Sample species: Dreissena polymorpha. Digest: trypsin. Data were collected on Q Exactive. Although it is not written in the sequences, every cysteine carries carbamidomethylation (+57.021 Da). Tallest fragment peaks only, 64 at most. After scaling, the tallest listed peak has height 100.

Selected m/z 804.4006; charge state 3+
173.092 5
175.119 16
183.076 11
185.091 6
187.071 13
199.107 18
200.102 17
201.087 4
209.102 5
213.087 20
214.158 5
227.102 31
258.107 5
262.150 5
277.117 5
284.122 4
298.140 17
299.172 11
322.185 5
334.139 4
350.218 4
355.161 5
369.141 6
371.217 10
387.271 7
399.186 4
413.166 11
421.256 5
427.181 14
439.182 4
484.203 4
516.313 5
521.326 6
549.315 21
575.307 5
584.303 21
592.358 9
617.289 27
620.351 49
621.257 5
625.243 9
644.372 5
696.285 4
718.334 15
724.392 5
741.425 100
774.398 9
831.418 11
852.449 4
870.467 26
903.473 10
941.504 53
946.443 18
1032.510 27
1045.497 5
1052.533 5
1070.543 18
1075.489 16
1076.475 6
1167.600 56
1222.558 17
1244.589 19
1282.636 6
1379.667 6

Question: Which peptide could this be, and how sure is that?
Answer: AQVIHAPGEEPDPEAEPQELVR [0.99]

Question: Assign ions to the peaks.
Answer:
y1: 175.12
b2-17: 183.08
int PD-28: 185.09
int GE: 187.07
int EP-28: 199.11
b2: 200.10
int HA: 209.10
int PD: 213.09
int EP: 227.10
int PGE: 284.12
int PEA: 298.14
b3: 299.17
int IHA: 322.19
int VIH: 350.22
int EPQ: 355.16
y6^2: 371.22
y3: 387.27
int PGEE: 413.17
int VIHA: 421.26
int PEAE: 427.18
int EPDP: 439.18
int EPQE: 484.20
y4: 516.31
b5: 549.32
y10^2: 584.30
a6: 592.36
b6: 620.35
int PGEEPD: 625.24
y5: 644.37
y6-17: 724.39
y6: 741.43
y7-18: 852.45
y7: 870.47
b9: 903.47
y8: 941.50
b10: 1032.51
y9-18: 1052.53
y9: 1070.54
y10: 1167.60
b12: 1244.59
y11: 1282.64
y12: 1379.67
Probably co-isolated: EAGEFEDLTPEESR/2 at m/z 804.85, with b2 201.09, b3 258.11, y2 262.15, y5 617.29, y6 718.33, y7 831.42, y8 946.44, y9 1075.49, y10 1222.56